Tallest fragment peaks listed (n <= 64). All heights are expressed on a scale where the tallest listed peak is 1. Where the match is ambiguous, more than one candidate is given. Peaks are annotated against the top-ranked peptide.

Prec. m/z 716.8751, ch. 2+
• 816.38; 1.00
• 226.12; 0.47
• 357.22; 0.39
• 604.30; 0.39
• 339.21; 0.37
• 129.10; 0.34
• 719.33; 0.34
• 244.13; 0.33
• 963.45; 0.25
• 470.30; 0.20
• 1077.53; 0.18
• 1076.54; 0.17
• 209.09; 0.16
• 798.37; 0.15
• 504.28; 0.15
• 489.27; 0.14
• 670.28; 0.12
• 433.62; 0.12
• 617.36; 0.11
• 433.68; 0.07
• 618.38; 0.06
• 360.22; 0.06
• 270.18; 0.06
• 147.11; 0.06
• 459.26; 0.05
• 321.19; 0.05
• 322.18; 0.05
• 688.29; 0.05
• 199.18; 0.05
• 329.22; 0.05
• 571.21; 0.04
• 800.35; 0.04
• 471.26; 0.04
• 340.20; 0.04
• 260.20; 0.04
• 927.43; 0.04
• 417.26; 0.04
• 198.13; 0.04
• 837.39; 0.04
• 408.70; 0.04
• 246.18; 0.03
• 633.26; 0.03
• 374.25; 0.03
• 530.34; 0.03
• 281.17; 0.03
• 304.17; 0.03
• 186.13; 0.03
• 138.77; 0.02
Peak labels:
y1 +K 147.11
y2 +V 246.18
y3 +N 360.22
y4 +E 489.27
y5 +D 604.30
y6 +N[Deamidated] 719.33
y7 +P 816.38
y7^2+ 408.70
y8 +F 963.45
y9 +I 1076.54
b2 +DK 244.13
b3 +I 357.22
b4 +I 470.30
y1-H2O 129.10
y4-H2O 471.26
y7-H2O 798.37
b2-H2O 226.12
b3-H2O 339.21
a3 329.22
int IIF 374.25
int PN[Deamidated]DEN 571.21
int PN[Deamidated]DENV 670.28
Putative peptide: DKIIFPN[Deamidated]DENVK
Confidence: 99%
Next best: none
Modified residues: deamidation on N7
Molecular formula: C64H101N15O22
Calculated monoisotopic mass: 1431.7246 Da
Backbone bonds with an ion: 10 of 11
Protein's organism: Homo sapiens

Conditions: The sample is from Homo sapiens. The protease here was trypsin. MS/MS fragmentation: HCD.